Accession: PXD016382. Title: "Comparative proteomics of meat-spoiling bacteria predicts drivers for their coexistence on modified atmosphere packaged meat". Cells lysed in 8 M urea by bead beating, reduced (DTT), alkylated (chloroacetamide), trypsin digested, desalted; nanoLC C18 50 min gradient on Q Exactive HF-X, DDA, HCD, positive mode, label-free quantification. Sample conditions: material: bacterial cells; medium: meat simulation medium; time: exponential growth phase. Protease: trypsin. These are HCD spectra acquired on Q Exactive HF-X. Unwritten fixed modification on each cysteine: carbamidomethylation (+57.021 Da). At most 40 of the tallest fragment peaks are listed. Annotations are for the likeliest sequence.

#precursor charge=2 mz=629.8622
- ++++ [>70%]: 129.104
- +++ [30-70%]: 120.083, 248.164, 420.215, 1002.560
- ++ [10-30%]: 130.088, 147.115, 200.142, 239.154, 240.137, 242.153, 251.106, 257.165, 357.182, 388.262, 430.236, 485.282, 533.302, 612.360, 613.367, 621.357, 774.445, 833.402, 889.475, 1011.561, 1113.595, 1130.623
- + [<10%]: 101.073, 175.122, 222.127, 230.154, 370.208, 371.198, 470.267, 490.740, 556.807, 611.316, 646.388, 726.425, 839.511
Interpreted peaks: y(1) at 147.12 | y(2) at 248.16 | y(4) at 420.22 | y(5) at 533.30 | y(6) at 646.39 | y(7) at 774.45 | y(8) at 889.48 | y(9) at 1002.56 | y(10) at 1130.62 | b(2) at 257.17 | b(4) at 485.28 | b(6) at 726.43 | b(7) at 839.51 | b(9) at 1011.56 | b(10)(2+) at 556.81 | y(1)-18 at 129.10 | y(1)-17 at 130.09 | y(2)-18 at 230.15 | y(10)-17 at 1113.60 | b(2)-18 at 239.15 | b(2)-17 at 240.14 | internal-QI at 242.15 | internal-QID at 357.18 | internal-IDQL at 470.27 | immonium Q at 101.07
Proposed peptide: KQIDQLIGDTK
Reliability: very high, 99%
Next best: none in contention
Mods: none
Formula: C54H95N15O19
Calculated mass: 1257.6929 Da
Precursor error: +13.5 ppm
Backbone bonds with an ion: 9 of 10
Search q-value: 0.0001
Source protein: SsrA-binding protein (smpB, A0A1D2LX10)
Organism: Brochothrix thermosphacta
Neutral mass: 1257.710 Da